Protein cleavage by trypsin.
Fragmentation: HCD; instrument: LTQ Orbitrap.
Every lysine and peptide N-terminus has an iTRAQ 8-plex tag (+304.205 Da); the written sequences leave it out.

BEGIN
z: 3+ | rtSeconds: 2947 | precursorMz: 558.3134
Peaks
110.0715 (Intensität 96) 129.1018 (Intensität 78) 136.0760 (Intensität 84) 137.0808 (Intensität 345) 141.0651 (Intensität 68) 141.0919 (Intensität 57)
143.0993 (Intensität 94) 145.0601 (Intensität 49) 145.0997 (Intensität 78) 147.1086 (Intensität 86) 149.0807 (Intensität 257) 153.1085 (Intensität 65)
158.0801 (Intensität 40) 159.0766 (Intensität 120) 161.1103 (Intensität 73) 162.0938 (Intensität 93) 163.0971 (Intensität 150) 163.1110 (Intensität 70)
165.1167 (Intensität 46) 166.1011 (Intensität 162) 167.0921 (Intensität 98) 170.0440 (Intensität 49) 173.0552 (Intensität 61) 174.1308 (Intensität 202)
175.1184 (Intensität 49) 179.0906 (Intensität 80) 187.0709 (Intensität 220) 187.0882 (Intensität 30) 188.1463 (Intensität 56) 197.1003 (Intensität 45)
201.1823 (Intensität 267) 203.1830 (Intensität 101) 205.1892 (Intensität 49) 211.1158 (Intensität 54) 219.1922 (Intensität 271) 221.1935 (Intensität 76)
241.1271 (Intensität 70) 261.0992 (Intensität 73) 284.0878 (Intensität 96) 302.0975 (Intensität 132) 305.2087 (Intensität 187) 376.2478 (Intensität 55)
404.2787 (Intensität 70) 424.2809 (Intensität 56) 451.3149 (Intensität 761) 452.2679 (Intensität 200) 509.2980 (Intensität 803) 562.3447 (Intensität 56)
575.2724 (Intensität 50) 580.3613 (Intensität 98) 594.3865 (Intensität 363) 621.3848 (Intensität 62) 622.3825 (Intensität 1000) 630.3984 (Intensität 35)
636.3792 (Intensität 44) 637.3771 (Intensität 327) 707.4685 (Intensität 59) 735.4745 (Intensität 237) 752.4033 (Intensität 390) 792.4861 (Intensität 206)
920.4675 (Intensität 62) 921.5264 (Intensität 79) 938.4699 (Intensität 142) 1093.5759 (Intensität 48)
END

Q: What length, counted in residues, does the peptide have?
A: It contains 10 residues.

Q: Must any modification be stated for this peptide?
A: Modifications to report: none.

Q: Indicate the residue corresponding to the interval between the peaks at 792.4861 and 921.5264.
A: The separation is 129.0403, consistent with glutamate (E) at residue mass 129.0426.

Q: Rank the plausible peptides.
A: FGLLGEDGEK - secure

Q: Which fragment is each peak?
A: int. DG-CO at 145.0601, int. GE-CO at 159.0766, int. DG at 173.0552, int. GE at 187.0709, int. GED-H2O at 284.0878, int. GED at 302.0975, intact tag at 305.2087, a(1) at 424.2809, y(1) at 451.3149, b(2) at 509.2980, y(2)-H2O at 562.3447, y(2) at 580.3613, a(3) at 594.3865, b(3) at 622.3825, y(3) at 637.3771, y(4) at 752.4033, b(5) at 792.4861, b(6) at 921.5264, y(6) at 938.4699, b(8) at 1093.5759

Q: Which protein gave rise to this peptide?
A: Complement C4 (C4, P01030), residues 283 to 292 (shared; other genes: 1).